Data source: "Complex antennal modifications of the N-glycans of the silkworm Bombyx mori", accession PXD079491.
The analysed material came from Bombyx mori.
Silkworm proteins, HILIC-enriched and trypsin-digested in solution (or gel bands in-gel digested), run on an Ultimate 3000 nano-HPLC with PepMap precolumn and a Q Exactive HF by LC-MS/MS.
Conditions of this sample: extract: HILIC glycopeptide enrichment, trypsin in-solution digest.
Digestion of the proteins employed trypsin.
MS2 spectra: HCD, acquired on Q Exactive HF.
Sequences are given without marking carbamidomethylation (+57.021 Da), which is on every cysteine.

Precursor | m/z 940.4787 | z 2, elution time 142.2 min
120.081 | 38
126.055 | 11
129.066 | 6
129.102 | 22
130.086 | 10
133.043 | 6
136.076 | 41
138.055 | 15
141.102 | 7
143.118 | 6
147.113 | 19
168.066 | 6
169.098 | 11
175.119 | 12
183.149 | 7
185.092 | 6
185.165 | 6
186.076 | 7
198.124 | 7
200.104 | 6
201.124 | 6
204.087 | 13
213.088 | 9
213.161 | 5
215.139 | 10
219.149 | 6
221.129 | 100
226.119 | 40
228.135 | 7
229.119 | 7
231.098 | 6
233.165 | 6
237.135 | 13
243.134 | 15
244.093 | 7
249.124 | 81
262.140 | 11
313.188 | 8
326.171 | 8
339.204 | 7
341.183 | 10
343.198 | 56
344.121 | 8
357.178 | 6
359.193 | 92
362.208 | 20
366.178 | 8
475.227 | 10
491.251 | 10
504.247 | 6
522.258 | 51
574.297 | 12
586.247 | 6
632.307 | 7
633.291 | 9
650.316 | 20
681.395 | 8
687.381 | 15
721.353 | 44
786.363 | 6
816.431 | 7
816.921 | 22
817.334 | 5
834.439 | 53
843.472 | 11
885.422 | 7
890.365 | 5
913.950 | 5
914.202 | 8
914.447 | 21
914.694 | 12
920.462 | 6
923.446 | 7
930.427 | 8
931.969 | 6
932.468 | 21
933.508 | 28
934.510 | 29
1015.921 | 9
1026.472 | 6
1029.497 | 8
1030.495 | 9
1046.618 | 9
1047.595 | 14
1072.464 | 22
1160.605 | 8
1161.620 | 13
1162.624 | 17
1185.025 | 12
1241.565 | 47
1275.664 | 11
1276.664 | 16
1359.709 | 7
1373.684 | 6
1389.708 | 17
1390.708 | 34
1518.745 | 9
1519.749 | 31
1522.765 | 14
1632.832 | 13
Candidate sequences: no confident match
Neutral mass: 1878.943 Da